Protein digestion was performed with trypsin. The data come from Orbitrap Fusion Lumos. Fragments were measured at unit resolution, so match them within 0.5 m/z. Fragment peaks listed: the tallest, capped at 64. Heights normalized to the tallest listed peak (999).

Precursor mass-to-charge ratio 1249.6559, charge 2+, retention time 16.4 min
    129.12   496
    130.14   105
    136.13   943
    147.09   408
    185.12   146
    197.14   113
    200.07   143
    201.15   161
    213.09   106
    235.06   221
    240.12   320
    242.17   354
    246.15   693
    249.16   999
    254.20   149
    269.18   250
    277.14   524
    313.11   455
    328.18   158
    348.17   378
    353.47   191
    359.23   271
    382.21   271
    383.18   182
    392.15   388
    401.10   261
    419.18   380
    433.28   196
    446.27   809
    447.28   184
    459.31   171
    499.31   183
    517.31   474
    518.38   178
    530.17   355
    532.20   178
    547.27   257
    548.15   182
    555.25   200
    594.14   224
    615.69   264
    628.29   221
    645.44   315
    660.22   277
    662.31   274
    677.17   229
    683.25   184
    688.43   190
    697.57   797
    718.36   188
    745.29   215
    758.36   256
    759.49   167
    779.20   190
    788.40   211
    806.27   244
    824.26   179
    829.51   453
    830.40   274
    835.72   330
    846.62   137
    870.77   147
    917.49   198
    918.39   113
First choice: YLDSDTEKELQALYALQASIVK
Confidence: 99%
PTMs: none
Theoretical neutral mass: 2497.2952 Da
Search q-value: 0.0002
Observed mass: 2497.297 Da
Annotation:
y1-H2O 129.12
y1 147.09
y2 246.15
a2 249.16
b2 277.14
y3 359.23
b3 392.15
y4 446.27
y4 isotope 447.28
y5-H2O 499.31
y5 517.31
y5 isotope 518.38
b5 594.14
y6-NH3 628.29
y6 645.44
b6-H2O 677.17
y7 758.36
b7-H2O 806.27
b7 824.26
y8 829.51
y8 isotope 830.40